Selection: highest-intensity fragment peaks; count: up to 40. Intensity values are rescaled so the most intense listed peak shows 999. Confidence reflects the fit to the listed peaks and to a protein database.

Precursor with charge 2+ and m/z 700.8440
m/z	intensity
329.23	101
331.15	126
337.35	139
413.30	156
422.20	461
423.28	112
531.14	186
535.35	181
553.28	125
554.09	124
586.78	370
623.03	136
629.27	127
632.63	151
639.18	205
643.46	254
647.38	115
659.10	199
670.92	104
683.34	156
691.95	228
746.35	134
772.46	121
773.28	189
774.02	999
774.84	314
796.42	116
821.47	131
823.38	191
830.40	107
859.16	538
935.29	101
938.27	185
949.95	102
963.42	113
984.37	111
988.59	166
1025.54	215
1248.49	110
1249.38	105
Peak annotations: 413.30 -> y3 +FLK[Label:13C(6)], 629.27 -> y5 +SE, 823.38 -> y7 +GH, 938.27 -> y8 +D, 1025.54 -> y9 +S, 586.78 -> y10^2+ +F, 643.46 -> y11^2+ +L, 772.46 -> b7, 859.16 -> b8 +S, 1248.49 -> b11 +EFL, 691.95 -> precursor-H2O^2+, 1249.38 -> b11 iso1
Call: DLFSDGHSEFLK[Label:13C(6)] - 99%
Modified residues: a heavy SILAC label on K12 | Chemical formula: C57[13C]6H91N15O21 | Precursor mass error: +1.4 ppm | Cleavages seen: 9 of 11 | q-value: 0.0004 | From protein: Protein disulfide-isomerase A3 (Pdia3, P27773) | Species: Mus musculus | Precursor neutral mass: 1399.673 Da | Residues whose order the peaks leave open: G6-H7, F10-L11

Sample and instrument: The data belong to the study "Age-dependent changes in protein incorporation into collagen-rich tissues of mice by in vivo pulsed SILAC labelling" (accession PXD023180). This one is from Mus musculus. Conditions of this sample: treatment: pulsed SILAC heavy lysine diet. Protease for the digest: trypsin. The technique used to fragment the peptides was CID. Expect fragment mass errors of up to 0.5 m/z.